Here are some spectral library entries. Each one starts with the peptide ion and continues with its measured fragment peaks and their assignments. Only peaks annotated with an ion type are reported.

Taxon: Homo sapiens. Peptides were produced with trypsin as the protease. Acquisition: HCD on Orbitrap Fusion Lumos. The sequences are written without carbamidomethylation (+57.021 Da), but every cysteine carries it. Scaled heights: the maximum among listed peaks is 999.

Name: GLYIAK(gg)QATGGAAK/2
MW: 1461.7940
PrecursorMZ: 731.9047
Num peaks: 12
136.075 708 imm. Y
218.149 168 y2
334.176 812 b3
403.229 173 y5
504.278 124 y6
565.325 124 y11++
575.314 377 y7
686.351 221 y8-NH3
703.374 434 y8
945.517 651 y9
1016.551 999 y10
1129.634 286 y11
Match confidence: 99%

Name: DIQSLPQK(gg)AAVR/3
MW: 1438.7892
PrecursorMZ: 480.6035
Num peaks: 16
175.119 148 y1
198.086 104 int QS-H2O
201.123 999 a2
216.097 125 int QS
226.118 117 int PQ
229.119 140 b2
329.181 74 a3
345.225 96 y3
416.263 205 y4
426.201 64 b4-H2O
442.260 831 y7++
498.803 97 y8++
597.343 92 y10-H2O++
658.401 210 y5
786.455 82 y6
883.510 590 y7
Match confidence: 99%

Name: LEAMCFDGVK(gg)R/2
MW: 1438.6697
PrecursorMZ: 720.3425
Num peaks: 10
175.118 142 y1
215.140 257 a2
243.134 608 b2
314.171 728 b3
573.338 463 y4
688.375 407 y5
835.440 805 y6
995.473 999 y7
1126.511 396 y8
1197.556 467 y9
Match confidence: 99%